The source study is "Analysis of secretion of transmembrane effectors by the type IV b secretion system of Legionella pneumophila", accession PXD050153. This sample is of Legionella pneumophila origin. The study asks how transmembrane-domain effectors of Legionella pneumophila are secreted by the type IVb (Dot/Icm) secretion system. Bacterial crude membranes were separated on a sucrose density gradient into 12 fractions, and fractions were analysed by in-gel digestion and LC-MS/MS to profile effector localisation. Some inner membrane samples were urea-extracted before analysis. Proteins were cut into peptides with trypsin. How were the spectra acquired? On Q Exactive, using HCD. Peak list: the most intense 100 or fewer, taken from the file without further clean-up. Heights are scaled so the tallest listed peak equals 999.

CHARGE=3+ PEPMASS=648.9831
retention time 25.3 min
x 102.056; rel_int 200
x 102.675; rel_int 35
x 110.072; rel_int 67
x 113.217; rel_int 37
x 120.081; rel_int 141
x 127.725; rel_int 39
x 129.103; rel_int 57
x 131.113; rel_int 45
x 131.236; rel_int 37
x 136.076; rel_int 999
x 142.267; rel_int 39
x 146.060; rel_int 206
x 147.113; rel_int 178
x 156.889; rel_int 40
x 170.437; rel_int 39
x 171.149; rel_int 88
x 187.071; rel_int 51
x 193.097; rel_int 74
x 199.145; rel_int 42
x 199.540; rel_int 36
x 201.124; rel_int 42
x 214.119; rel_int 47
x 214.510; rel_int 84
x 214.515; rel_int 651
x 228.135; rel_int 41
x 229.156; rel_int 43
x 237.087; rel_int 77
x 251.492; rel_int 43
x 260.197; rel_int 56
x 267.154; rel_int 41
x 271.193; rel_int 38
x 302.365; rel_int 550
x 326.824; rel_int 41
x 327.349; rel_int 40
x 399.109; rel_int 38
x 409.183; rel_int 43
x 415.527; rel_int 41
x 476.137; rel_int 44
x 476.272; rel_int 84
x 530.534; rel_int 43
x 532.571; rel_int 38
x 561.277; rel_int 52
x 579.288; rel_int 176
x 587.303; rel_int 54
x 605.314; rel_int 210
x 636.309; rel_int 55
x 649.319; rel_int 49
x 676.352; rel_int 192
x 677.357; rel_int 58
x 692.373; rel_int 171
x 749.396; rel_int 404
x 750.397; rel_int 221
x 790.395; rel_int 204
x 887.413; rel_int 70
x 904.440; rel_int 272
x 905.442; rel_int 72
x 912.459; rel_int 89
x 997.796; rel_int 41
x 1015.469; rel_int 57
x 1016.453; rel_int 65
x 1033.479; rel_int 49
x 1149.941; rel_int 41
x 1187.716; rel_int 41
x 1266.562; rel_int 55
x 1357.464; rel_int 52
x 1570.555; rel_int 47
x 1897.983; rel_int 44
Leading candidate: IGHGVDIGYENNAEDTLK, probability 99%
Modified residues: none
Elemental formula: C83H129N23O31
Monoisotopic mass: 1943.9225 Da
Precursor error: +2.6 ppm
Matched intensity: 55%
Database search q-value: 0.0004
Explained peaks: imm. E = 102.056, imm. H = 110.072, y1-H2O = 129.103, imm. Y = 136.076, y1 = 147.113, y2 = 260.197, HGVD internal = 409.183, y4 = 476.272, b6-H2O = 561.277, b6 = 579.288, y5-H2O = 587.303, y5 = 605.314, y6 = 676.352, y6 13C = 677.357, b7 = 692.373, b8 = 749.396, b8 13C = 750.397, y7 = 790.395, y8-NH3 = 887.413, y8 = 904.440, y8 13C = 905.442, b9 = 912.459, y9-H2O = 1015.469, y9-NH3 = 1016.453, y9 = 1033.479